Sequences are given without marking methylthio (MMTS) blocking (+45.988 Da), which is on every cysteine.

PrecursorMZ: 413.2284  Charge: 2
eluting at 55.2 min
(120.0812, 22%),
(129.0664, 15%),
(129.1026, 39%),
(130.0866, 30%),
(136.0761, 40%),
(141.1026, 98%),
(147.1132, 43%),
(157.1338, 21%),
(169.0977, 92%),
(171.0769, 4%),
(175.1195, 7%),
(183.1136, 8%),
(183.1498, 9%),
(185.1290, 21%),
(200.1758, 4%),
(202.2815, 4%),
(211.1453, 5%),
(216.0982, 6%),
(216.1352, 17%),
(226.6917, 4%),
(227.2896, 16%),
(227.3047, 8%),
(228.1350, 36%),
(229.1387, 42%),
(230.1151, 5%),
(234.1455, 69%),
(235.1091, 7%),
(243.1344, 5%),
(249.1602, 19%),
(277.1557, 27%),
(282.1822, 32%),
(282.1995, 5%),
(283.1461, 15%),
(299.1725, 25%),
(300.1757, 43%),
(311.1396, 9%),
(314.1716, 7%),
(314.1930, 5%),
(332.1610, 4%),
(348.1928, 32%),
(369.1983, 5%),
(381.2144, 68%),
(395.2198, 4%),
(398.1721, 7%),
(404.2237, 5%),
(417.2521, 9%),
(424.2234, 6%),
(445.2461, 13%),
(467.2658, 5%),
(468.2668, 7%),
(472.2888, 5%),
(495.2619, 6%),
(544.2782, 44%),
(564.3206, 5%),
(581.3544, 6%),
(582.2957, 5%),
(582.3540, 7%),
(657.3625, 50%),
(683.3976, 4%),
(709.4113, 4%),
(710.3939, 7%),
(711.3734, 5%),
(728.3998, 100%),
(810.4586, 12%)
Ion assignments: 147.1132 is y1 +K; 234.1455 is y2 +S; 381.2144 is y3 +F; 544.2782 is y4 +Y; 657.3625 is y5 +L; 728.3998 is y6 +A; 169.0977 is b2 +PA; 282.1822 is b3 +L; 445.2461 is b4 +Y; 129.1026 is y1-H2O; 130.0866 is y1-NH3; 216.1352 is y2-H2O; 710.3939 is y6-H2O; 711.3734 is y6-NH3; 141.1026 is a2; 417.2521 is a4; 404.2237 is prec-H2O++; 157.1338 is internal AL-CO; 185.1290 is internal AL; 235.1091 is internal FS; 249.1602 is internal LY-CO; 277.1557 is internal LY; 283.1461 is internal YF-CO; 311.1396 is internal YF; 348.1928 is internal ALY; 398.1721 is internal YFS; 424.2234 is internal LYF; 495.2619 is internal ALYF; 120.0812 is immonium F; 136.0761 is immonium Y
Proposed peptide: PALYFSK [99%]
Mods: none
Elemental formula: C41H60N8O10
Precursor error: -1.2 ppm
Bond coverage: 6 of 6
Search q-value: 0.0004
Neutral mass: 824.442 Da

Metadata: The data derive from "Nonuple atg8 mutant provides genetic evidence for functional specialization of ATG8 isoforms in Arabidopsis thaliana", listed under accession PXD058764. The sample comes from Arabidopsis thaliana. Sample details: strain: Col-0; material: seedlings, 7-day-old; extract: streptavidin pull-down of biotinylated proteins, on-bead trypsin digest. Enzyme: trypsin. Instrument and fragmentation method: Orbitrap Exploris 480, HCD.